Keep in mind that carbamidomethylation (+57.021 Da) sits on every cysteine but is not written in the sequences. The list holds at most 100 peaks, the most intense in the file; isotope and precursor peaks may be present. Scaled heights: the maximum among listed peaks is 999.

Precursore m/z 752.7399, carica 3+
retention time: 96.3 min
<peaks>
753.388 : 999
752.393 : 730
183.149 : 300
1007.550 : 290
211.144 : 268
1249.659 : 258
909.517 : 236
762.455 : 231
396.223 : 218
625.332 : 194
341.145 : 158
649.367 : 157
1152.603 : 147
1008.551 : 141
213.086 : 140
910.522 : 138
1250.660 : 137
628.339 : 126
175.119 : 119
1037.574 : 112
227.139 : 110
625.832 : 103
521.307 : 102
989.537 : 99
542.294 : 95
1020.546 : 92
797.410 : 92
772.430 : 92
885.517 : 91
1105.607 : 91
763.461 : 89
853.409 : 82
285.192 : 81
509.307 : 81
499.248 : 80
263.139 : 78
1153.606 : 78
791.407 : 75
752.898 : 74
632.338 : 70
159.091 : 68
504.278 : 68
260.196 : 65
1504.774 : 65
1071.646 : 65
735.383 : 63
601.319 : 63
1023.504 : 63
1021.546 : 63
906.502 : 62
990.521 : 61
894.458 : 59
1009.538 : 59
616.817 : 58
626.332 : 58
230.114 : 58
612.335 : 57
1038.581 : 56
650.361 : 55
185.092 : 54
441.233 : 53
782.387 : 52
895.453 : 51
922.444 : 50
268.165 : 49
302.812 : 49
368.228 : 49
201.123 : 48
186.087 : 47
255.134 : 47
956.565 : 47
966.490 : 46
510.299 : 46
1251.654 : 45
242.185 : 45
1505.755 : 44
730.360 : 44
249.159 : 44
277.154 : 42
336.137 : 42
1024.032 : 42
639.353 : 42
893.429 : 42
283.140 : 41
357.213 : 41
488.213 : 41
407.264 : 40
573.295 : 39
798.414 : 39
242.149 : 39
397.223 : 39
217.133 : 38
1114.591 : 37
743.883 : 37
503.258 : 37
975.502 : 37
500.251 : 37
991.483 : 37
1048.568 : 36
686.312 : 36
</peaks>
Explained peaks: 260.196 y2 +LK, 407.264 y3 +F, 521.307 y4 +N, 649.367 y5 +Q, 762.455 y6 +L, 909.517 y7 +F, 1037.574 y8 +Q, 1152.603 y9 +D, 1249.659 y10 +P, 625.332 y10^2+, 1504.774 y13 +PGT, 211.144 b2 +[+26.0157]-IA, 268.165 b3 +G, 396.223 b4 +Q, 509.307 b5 +L, 906.502 b9, 1007.550 b10 +T, 504.278 b10^2+, 242.185 y2-H2O, 632.338 y5-NH3, 1020.546 y8-NH3, 616.817 y10-NH3^2+, 743.883 y13-H2O^2+, 989.537 b10-H2O, 990.521 b10-NH3, 601.319 b12-H2O^2+, 183.149 a2, 368.228 a4, 185.092 int. DP-CO, 186.087 int. GQ, 213.086 int. DP, 242.149 int. QL, 341.145 int. PDQ, 357.213 int. LKD, 488.213 int. PDQF, 503.258 int. FLQN, 397.223 b4 isotope, 625.832 y10^2+ isotope, 626.332 y10^2+ 2nd isotope, 763.461 y6 isotope, 910.522 y7 isotope, 1008.551 b10 isotope, 1021.546 y8-NH3 isotope, 1038.581 y8 isotope, 1153.606 y9 isotope, 1250.660 y10 isotope, 1251.654 y10 2nd isotope
Plausible peptides:
1. [+26.0157]-IAGQLKDPGTPDQFLQNFLK 0.85
Modifications: an acetaldehyde adduct on the N-terminus; Matched intensity: 51%; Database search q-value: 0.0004; Protein: Sulfotransferase 2B1 (Sult2b1, O35400); Residues: 159-178; Taxon: Mus musculus; Neutral mass: 2255.198 Da

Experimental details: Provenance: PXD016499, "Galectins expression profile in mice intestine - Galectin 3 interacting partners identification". Source organism: Mus musculus. The sample: strain: C57BL/6; material: jejunum enterocytes. Protease: trypsin. The data were collected using HCD fragmentation.